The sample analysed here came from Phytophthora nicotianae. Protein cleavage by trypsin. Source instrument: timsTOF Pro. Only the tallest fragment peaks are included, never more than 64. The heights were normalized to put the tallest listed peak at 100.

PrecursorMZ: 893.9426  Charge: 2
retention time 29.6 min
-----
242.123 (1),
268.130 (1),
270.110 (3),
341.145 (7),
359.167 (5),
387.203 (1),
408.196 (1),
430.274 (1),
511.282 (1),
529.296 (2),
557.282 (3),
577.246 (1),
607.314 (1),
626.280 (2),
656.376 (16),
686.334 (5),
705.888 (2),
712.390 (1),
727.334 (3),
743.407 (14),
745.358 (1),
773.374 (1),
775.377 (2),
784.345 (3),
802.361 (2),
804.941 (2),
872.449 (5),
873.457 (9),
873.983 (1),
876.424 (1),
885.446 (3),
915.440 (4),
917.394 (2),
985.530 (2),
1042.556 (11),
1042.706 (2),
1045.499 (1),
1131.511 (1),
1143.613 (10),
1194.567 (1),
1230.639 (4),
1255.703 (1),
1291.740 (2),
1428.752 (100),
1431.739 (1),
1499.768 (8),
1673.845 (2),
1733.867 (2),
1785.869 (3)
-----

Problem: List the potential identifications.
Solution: (+42.01)-ASSAPTSTGLESPEALAR - 99%

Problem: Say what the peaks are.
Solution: 270.110 b3-H2O | 341.145 b4-H2O | 430.274 y4 | 607.314 y12-NH3^2 | 626.280 b7-H2O | 656.376 y6 | 727.334 b8-H2O | 743.407 y7 | 784.345 b9-H2O | 802.361 b9 | 872.449 y8 | 885.446 parent-NH3^2 | 915.440 b10 | 985.530 y9 | 1042.556 y10 | 1131.511 b12 | 1143.613 y11 | 1230.639 y12 | 1428.752 y14 | 1499.768 y15 | 1673.845 y17

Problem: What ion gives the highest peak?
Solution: m/z 1428.752 is identified as y14, representing the last 14 residues (PTSTGLESPEALAR), charge 1+.

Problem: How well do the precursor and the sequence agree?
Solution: theoretical_mz=893.9445; error=-2.1 ppm.